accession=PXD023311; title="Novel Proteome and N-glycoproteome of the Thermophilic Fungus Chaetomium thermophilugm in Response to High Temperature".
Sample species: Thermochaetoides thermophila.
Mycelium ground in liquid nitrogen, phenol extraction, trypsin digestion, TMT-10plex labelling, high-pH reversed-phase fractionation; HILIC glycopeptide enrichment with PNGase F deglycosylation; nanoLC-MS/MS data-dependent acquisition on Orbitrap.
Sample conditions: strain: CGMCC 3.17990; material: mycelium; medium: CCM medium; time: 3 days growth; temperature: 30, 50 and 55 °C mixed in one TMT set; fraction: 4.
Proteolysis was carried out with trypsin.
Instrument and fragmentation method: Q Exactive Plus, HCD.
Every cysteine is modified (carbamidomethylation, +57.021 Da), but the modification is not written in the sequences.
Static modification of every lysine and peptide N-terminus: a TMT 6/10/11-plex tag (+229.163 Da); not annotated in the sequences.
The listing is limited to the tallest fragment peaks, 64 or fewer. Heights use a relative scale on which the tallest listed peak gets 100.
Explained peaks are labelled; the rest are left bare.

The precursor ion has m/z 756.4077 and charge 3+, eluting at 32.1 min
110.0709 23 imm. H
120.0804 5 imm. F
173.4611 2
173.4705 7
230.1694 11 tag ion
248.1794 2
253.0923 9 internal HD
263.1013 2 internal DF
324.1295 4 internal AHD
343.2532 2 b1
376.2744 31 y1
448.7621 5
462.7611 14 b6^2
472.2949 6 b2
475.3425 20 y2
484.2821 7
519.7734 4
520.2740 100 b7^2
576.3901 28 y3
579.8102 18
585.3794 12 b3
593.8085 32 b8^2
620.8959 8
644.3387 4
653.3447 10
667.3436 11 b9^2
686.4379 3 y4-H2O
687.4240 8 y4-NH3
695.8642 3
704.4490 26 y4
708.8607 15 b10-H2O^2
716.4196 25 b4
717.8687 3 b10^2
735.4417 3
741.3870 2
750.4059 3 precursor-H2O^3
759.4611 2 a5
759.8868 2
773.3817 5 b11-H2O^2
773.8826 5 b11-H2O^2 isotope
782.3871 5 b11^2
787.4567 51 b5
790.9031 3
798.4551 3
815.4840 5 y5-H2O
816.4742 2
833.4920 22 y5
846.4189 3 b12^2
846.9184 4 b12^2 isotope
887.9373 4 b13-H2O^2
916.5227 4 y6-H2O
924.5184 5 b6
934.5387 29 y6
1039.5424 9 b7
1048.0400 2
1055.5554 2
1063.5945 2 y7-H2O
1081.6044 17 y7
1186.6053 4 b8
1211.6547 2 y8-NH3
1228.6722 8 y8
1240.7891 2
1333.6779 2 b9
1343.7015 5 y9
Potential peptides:
  IELMAHDFFTEQTVK, very high
Formula: C98[13C]8H165N21[15N]2O29S; Calculated mass: 2266.2073 Da; Precursor mass error: -2.7 ppm; Explained intensity: 87%; Backbone bonds with an ion: 14 of 14; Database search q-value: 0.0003; Source protein: O-methyltransferase C-terminal domain-containing protein (CTHT_0014040, G0S1L6); Residues whose order the peaks leave open: none